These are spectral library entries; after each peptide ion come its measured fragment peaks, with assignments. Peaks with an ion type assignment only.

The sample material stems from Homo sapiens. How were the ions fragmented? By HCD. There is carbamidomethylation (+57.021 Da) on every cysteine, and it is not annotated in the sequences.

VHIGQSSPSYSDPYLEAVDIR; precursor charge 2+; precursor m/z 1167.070
pk 110.071 1131 (imm(H)); pk 136.075 311 (imm(Y)); pk 175.119 1246 (y(1)); pk 209.139 872 (a(2)); pk 213.085 269 (internal DP); pk 223.155 269 (internal HI-CO); pk 237.134 8120 (b(2)); pk 251.150 543 (internal HI); pk 271.176 262 (y(2)-NH3); pk 288.202 8910 (y(2))
pk 350.217 5379 (b(3)); pk 376.149 679 (internal DPY); pk 403.227 1302 (y(3)); pk 407.239 1201 (b(4)); pk 436.230 263 (internal HIGQ); pk 502.299 538 (y(4)); pk 507.306 627 (a(5)); pk 535.297 2033 (b(5)); pk 550.215 470 (internal PSYSD); pk 573.334 1528 (y(5))
pk 604.320 696 (b(6)-H2O); pk 622.331 1574 (b(6)); pk 691.350 2210 (b(7)-H2O); pk 702.377 1137 (y(6)); pk 709.361 2137 (b(7)); pk 893.452 280 (b(9)); pk 1049.010 585 (y(19)++); pk 1056.513 818 (b(10)); pk 1075.574 10000 (y(9)); pk 1117.531 741 (y(20)++)
pk 1118.040 1479 (y(20)++ iso1); pk 1158.066 482 (parent-H2O++); pk 1158.566 1194 (parent-NH3++); pk 1240.565 255 (b(12)-H2O); pk 1258.566 3690 (b(12)); pk 1277.633 1242 (y(11)); pk 1440.705 497 (y(12)); pk 1527.727 446 (y(13)); pk 1624.780 4060 (y(14)); pk 1625.785 4499 (y(14) iso1)
pk 1711.810 1162 (y(15)); pk 1712.801 1474 (y(15) iso1); pk 2045.925 890 (b(19)); pk 2097.006 744 (y(19))
Estimated confidence: near certain

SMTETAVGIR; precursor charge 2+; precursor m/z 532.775
pk 173.093 197 (internal TA); pk 175.119 1407 (y(1)); pk 191.086 6001 (a(2)); pk 203.104 1038 (internal TE-CO); pk 213.088 434 (internal TE-H2O); pk 219.081 2710 (b(2)); pk 231.098 1643 (internal TE); pk 288.204 220 (y(2)); pk 302.118 646 (b(3)-H2O); pk 320.128 743 (b(3))
pk 328.200 315 (y(3)-NH3); pk 345.225 1667 (y(3)); pk 414.734 2343 (y(8)-H2O++); pk 444.294 2206 (y(4)); pk 480.254 364 (y(9)-H2O++); pk 515.332 2190 (y(5)); pk 523.768 858 (parent-H2O++); pk 616.380 6694 (y(6)); pk 727.413 313 (y(7)-H2O); pk 745.424 3806 (y(7))
pk 828.459 376 (y(8)-H2O); pk 846.471 10000 (y(8))
Estimated confidence: near certain

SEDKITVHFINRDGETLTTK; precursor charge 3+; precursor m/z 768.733
pk 110.071 3497 (imm(H)); pk 120.080 2327 (imm(F)); pk 129.102 10000 (y(1)-H2O); pk 130.086 2882 (y(1)-NH3); pk 147.112 4203 (y(1)); pk 189.086 3412 (a(2)); pk 217.081 4588 (b(2)); pk 248.161 4670 (y(2)); pk 332.107 1504 (b(3)); pk 349.209 3673 (y(3))
pk 460.207 3013 (b(4)); pk 573.295 4376 (b(5)); pk 624.341 1549 (y(11)++); pk 658.370 2778 (y(17)+++); pk 697.871 2307 (y(12)++); pk 749.409 2368 (y(7)); pk 757.399 2472 (y(13)-H2O++); pk 763.058 5258 (parent-NH3+++); pk 766.395 4807 (y(13)++); pk 766.896 6157 (y(13)++ iso1)
pk 778.411 4216 (b(13)++); pk 815.946 2216 (y(14)++); pk 866.450 9484 (y(15)++); pk 922.997 7693 (y(16)++); pk 923.498 9497 (y(16)++ iso1); pk 969.981 1395 (b(17)-NH3++); pk 1044.574 2356 (y(18)++)
Estimated confidence: near certain

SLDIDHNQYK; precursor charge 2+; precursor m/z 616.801
pk 110.071 839 (imm(H)); pk 129.102 999 (y(1)-H2O); pk 130.086 787 (y(1)-NH3); pk 136.076 998 (imm(Y)); pk 147.113 953 (y(1)); pk 173.129 10000 (a(2)); pk 201.123 3521 (b(2)); pk 225.098 122 (internal DH-CO); pk 229.119 799 (internal LD); pk 243.109 345 (internal NQ)
pk 252.109 371 (internal HN); pk 253.093 535 (internal DH); pk 310.176 668 (y(2)); pk 316.150 2340 (b(3)); pk 345.172 290 (y(5)++); pk 366.178 253 (internal IDH); pk 367.136 356 (internal DHN); pk 380.168 392 (internal HNQ); pk 402.685 438 (y(6)++); pk 406.172 164 (internal NQY)
pk 420.224 199 (y(3)-H2O); pk 421.209 327 (y(3)-NH3); pk 438.235 281 (y(3)); pk 453.209 243 (b(8)-H2O++); pk 459.228 345 (y(7)++); pk 480.219 223 (internal IDHN); pk 481.204 322 (internal DIDH); pk 495.195 503 (internal DHNQ); pk 516.741 460 (y(8)++); pk 535.251 414 (y(4)-NH3)
pk 543.230 189 (internal HNQY); pk 552.278 1111 (y(4)); pk 573.281 164 (y(9)++); pk 653.330 165 (a(6)); pk 672.309 189 (y(5)-NH3); pk 681.321 180 (b(6)); pk 689.337 1395 (y(5)); pk 786.352 128 (y(6)-H2O); pk 787.336 330 (y(6)-NH3); pk 795.363 336 (b(7))
pk 804.365 1552 (y(6)); pk 900.421 131 (y(7)-NH3); pk 917.449 629 (y(7)); pk 923.423 311 (b(8)); pk 1014.464 193 (y(8)-H2O); pk 1015.453 398 (y(8)-NH3); pk 1032.475 1687 (y(8))
Estimated confidence: near certain